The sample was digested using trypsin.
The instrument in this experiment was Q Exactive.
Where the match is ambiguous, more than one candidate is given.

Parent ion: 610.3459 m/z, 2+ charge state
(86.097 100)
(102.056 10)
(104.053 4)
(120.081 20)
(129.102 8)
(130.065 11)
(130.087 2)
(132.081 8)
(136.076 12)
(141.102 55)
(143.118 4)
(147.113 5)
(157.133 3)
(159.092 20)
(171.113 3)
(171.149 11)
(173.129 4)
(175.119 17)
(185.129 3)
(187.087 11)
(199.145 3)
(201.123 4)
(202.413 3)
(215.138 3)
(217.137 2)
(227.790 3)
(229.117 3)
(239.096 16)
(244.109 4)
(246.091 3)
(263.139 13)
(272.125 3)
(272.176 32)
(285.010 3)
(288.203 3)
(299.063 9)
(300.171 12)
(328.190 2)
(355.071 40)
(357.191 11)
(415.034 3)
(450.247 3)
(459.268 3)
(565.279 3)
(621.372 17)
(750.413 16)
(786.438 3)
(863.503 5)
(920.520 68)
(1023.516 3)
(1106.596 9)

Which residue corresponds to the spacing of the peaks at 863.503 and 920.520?
Between the peaks lies a gap of 57.017, matching glycine (G), for which the residue mass is 57.021.

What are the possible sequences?
IWGLEGYLLR 99%

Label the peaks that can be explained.
L/I immonium = 86.10; y8 = 920.52; a2 = 272.18; W immonium = 159.09; y1 = 175.12; y5 = 621.37; y6 = 750.41; b2 = 300.17; Y immonium = 136.08; b3 = 357.19; E immonium = 102.06; y9 = 1106.60; y7 = 863.50; internal WG = 244.11; internal GL-CO = 143.12; internal GL = 171.11; y2 = 288.20

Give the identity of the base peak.
m/z 86.097 = L/I immonium; the immonium ion of leucine or isoleucine.